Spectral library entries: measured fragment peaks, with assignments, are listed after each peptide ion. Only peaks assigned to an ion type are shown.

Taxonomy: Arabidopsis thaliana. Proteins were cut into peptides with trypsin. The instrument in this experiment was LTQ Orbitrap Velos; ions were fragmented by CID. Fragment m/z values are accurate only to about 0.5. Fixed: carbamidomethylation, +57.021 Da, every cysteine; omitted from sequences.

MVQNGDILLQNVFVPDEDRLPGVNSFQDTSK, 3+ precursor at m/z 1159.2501
847.07	11 = y15^2+
953.22	100 = y17^2+
1002.70	28 = y18^2+
1076.10	19 = y19^2+
1092.79	6 = b19^2+
1125.82	12 = y20^2+
1179.70	5 = y11
1247.00	9 = y22^2+
1292.77	5 = y12
1303.42	34 = y23^2+
1308.75	6 = b12-NH3
1359.97	27 = y24^2+
1416.23	6 = y25^2+
1449.70	5 = b26^2+
1473.75	5 = y26^2+
1502.60	18 = y27^2+
1559.73	14 = y28^2+
1571.97	7 = b14
1572.96	5 = b14 13C
Reliability: 0.99